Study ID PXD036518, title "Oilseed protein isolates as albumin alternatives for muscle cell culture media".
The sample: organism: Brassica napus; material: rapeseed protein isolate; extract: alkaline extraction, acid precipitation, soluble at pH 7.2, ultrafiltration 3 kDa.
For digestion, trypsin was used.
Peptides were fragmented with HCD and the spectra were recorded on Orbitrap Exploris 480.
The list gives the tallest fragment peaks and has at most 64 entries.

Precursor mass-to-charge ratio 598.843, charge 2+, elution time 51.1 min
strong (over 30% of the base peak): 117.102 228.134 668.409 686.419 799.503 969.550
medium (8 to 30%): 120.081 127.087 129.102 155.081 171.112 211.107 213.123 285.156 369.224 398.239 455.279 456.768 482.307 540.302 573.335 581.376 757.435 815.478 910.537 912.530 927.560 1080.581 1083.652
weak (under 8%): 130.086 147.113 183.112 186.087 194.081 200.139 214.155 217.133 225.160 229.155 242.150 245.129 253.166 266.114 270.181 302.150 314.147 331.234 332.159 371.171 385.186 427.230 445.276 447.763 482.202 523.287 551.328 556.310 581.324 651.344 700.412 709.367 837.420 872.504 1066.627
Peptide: VQGPFSVIRPP
Probability: 0.99
Modifications: none
Chemical formula: C56H89N15O14
Monoisotopic mass: 1195.6713 Da
Matched intensity: 58%
Observed mass: 1195.671 Da
Peptide ends: one end was not made by the enzyme
Stretches of unproven order: V1-Q2
Peaks accounted for: immonium F at 120.081, internal-GP-CO at 127.087, internal-GP at 155.081, internal-QG at 186.087, a(2) at 200.139, b(2)-NH3 at 211.107, y(2) at 213.123, internal-PF-CO at 217.133, b(2) at 228.134, internal-PF at 245.129, b(3) at 285.156, internal-GPF at 302.150, internal-PFS-H2O at 314.147, internal-PFS at 332.159, y(3) at 369.224, y(8)-H2O^2 at 447.763, y(8)^2 at 456.768, y(4) at 482.307, y(10)-H2O^2 at 540.302, y(5) at 581.376, y(6) at 668.409, internal-PFSVIR at 700.412, y(7) at 815.478, y(8) at 912.530, y(9) at 969.550, y(10)-NH3 at 1080.581